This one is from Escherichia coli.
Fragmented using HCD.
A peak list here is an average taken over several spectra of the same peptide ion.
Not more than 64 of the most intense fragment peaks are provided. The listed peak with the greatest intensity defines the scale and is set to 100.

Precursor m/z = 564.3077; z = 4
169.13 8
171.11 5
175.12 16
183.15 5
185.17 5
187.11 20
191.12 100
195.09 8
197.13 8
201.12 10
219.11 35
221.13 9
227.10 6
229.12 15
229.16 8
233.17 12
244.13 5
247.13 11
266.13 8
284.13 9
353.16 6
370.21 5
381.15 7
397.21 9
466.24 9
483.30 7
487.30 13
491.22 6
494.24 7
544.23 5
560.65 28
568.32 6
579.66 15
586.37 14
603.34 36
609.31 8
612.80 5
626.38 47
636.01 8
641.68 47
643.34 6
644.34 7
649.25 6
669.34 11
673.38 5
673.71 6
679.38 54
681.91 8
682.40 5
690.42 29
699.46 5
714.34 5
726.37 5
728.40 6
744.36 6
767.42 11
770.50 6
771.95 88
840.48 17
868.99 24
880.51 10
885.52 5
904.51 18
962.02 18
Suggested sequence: AFLDAGHYQPLRDAIVAQLR, 99%
PTMs: none
Molecular formula: C102H160N30O28
Theoretical neutral mass: 2253.2018 Da
Share of listed intensity explained: 71%
Bond coverage: 15 of 19
From protein: 23S rRNA (guanine(745)-N(1))-methyltransferase (rlmA, P36999)
Location: 60-79
Labelled peaks: [(175.12, "y1"), (487.30, "y4"), (586.37, "y5"), (699.46, "y6"), (770.50, "y7"), (885.52, "y8"), (626.38, "y11++"), (690.42, "y12++"), (771.95, "y13++"), (840.48, "y14++"), (560.65, "y14+++"), (868.99, "y15++"), (579.66, "y15+++"), (904.51, "y16++"), (603.34, "y16+++"), (962.02, "y17++"), (641.68, "y17+++"), (679.38, "y18+++"), (728.40, "y19+++"), (219.11, "b2"), (191.12, "a2"), (171.11, "int(VA)"), (195.09, "int(GH)"), (201.12, "int(LD-CO)"), (229.12, "int(LD)"), (266.13, "int(AGH)"), (381.15, "int(DAGH)")]